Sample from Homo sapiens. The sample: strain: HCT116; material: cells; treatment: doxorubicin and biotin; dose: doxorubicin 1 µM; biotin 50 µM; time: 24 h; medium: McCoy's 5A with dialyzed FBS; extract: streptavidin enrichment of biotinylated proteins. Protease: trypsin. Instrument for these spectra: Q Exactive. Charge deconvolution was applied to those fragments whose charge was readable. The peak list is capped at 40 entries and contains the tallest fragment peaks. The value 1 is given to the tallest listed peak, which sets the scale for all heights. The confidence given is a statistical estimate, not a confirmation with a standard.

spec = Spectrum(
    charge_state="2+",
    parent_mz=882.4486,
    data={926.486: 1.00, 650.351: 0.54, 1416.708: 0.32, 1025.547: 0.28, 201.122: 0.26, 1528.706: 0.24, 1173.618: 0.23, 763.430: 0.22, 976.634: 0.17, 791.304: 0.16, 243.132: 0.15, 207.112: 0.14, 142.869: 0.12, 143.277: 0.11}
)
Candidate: ISFDEFVYIFQEVK
Probability: 0.90
Also possible: none found
Calculated monoisotopic mass: 1762.8818 Da | Explained intensity: 66% | Bond coverage: 6 of 13 | From protein: Plastin-3 (PLS3, P13797) | Location: 72-85 | Measured neutral mass: 1762.883 Da | Residues the ladder does not order: I1-S2, D4-F6, F10-K14
Peaks accounted for: b2 201.122, y5 650.351, y6 763.430, y7 926.486, y8 1025.547, y11 1416.708